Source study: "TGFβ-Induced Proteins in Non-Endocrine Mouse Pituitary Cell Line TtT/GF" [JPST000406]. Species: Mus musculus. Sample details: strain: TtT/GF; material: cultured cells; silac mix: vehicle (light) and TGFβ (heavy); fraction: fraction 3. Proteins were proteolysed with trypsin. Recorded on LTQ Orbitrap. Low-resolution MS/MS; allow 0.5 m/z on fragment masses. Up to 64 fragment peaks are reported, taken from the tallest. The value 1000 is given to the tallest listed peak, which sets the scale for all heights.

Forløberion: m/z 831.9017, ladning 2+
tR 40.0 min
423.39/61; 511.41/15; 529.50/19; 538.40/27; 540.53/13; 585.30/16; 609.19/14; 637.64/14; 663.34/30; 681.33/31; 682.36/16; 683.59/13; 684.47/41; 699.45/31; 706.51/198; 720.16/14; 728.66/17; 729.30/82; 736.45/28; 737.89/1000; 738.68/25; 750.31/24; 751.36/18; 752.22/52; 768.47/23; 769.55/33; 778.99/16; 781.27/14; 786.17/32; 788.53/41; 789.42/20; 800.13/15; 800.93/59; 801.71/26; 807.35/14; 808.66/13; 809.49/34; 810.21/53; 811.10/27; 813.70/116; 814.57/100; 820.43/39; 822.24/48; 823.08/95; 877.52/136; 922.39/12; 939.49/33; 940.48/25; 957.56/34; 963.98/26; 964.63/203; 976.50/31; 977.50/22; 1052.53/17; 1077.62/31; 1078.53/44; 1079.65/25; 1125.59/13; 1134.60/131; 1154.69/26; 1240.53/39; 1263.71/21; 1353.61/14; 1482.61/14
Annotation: y14++ 737.89; y9 964.63; y6 706.51; y8 877.52; y11 1134.60; p-H2O++ 823.08; y14-H2O++ or y14-NH3++ 729.30; y3 423.39; b13 1240.53; y7 820.43; b10 957.56; b10-H2O 939.49; b8-NH3 769.55; b7 699.45; y10 1077.62; b7-H2O 681.33; y4 538.40; b8-H2O 768.47; y12 1263.71; b12 1125.59
Match: TSPNEGLSGNPADLER(+6.02), near certain, 99%
Modified residues: a heavy SILAC label on R16
Calculated mass: 1661.7952 Da
Error: -3.8 ppm
Explained intensity: 64%
Bonds covered: 10 of 15
Species: Mus musculus
Measured neutral mass: 1661.789 Da
Order taken from the database: T1-S2, P3-N4, P11-A12, L14-R16